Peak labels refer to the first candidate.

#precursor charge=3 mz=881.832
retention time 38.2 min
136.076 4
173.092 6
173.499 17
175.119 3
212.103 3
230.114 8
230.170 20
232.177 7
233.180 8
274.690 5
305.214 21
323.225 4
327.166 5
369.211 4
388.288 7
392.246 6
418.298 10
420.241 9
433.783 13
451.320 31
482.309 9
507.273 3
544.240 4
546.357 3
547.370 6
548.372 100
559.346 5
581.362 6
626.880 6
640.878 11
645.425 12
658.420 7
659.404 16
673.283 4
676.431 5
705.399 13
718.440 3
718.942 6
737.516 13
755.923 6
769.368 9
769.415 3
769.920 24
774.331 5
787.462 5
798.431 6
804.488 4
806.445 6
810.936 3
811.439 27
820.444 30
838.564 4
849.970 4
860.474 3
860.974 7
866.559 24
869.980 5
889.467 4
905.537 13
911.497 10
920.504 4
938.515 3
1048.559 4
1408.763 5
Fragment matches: 451.320 [y1]; 548.372 [y2]; 274.690 [y2++]; 676.431 [y3]; 804.488 [y4]; 905.537 [y5]; 889.467 [y13++]; 737.516 [b1]; 866.559 [b2]; 433.783 [b2++]; 482.309 [b3++]; 559.346 [b5++]; 640.878 [b6++]; 705.399 [b7++]; 769.920 [b8++]; 820.444 [b9++]; 869.980 [b10++]; 920.504 [b11++]; 1048.559 [b13++]; 658.420 [y3-H2O]; 659.404 [y3-NH3]; 787.462 [y4-NH3]; 811.439 [b9-H2O++]; 860.974 [b10-H2O++]; 911.497 [b11-H2O++]; 838.564 [a2]; 212.103 [int TQ-H2O]; 230.114 [int TQ]; 544.240 [int PPGYE]; 673.283 [int PPGYEE]; 136.076 [imm. Y]; 305.214 [cleaved tag]
Peptide call: [TMTpro]-K[TMTpro]EPPGYEETVTQQPK[TMTpro] (0.99)
Mods: a TMTpro tag on the N-terminus, a TMTpro tag on K1 and a TMTpro tag on K15 | Backbone bonds with an ion: 13 of 14 | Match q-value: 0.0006 | Neutral mass: 2642.474 Da | Residues the ladder does not order: P4-G5

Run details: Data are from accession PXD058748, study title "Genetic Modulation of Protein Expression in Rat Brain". The sample is from Rattus norvegicus. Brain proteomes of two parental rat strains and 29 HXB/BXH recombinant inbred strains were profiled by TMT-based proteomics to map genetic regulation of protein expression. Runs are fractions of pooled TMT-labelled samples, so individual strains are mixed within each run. Digestion enzyme: trypsin. Acquired on Orbitrap Fusion with HCD.